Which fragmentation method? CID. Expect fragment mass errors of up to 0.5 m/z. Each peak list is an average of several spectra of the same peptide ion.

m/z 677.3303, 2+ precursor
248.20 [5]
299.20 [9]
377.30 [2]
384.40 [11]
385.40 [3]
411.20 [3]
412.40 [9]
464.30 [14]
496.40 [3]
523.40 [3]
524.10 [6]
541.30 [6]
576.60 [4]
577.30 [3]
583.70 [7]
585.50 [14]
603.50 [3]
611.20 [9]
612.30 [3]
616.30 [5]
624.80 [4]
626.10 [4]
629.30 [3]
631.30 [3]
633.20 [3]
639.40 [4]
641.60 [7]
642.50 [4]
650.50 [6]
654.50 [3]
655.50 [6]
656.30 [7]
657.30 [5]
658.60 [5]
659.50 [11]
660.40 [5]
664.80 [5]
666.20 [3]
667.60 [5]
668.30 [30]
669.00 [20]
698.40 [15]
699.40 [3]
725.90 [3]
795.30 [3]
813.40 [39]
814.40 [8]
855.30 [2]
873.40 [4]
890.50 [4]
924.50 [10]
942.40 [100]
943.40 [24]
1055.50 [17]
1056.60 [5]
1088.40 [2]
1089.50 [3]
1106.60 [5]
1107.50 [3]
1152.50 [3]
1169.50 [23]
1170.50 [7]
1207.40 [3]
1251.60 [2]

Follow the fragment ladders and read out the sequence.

Precursor m/z 677.3303 at 2+ works out to 1352.646 Da neutral mass.

We read the y series from the C-terminus, starting from water plus a proton (19.018):
y2 248.20: +229.18 = a gap consistent with D + N, or K/Q + T
y3 377.30: +129.10 = E
y4 464.30: +87.00 = S
y5 611.20: +146.90 = F
y6 698.40: +87.20 = S
y7 813.40: +115.00 = D
y8 942.40: +129.00 = E
y9 1055.50: +113.10 = L/I
y10 1169.50: +114.00 = N
From the final y ion to the full peptide (MH+): 184.15 = a gap consistent with A + L/I, or P + S

b series, N-terminal residue first, counted from a proton (1.007):
b 299.20: +298.19 = a stretch of undetermined residues
b 412.40: +113.20 = L/I
b 541.30: +128.90 = E
b 656.30: +115.00 = D
b 890.50: +234.20 = a stretch of undetermined residues
b 1106.60: +216.10 = a gap consistent with C + L/I, or D + T, or E + S
From: last b ion; to: whole peptide (MH+ - H2O); difference: 229.04 = a gap consistent with D + N, or K/Q + T

Combined: {184.15}NLEDSFSE{229.18}. These steps give only the mass of each gap. Each L may be isoleucine.

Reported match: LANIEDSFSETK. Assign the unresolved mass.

The gap of 184.15 is LA, calculated 184.121.
The gap of 229.18 is TK, calculated 229.143.
Total: 1352.646 Da calculated, 1352.646 Da from the precursor.

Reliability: confident, 99%
Fragment assignments: 248.20 is y2, 299.20 is b3, 377.30 is y3, 384.40 is a4, 412.40 is b4, 464.30 is y4, 523.40 is b5-18, 541.30 is b5, 585.50 is y10^2, 611.20 is y5, 612.30 is y5 M+1, 639.40 is b6-17, 656.30 is b6, 668.30 is p-18^2, 698.40 is y6, 699.40 is y6 M+1, 795.30 is y7-18, 813.40 is y7, 814.40 is y7 M+1, 873.40 is b8-17, 890.50 is b8, 924.50 is y8-18, 942.40 is y8, 943.40 is y8 M+1, 1055.50 is y9, 1056.60 is y9 M+1, 1088.40 is b10-18, 1089.50 is b10-17, 1106.60 is b10, 1107.50 is b10 M+1, 1152.50 is y10-17, 1169.50 is y10, 1170.50 is y10 M+1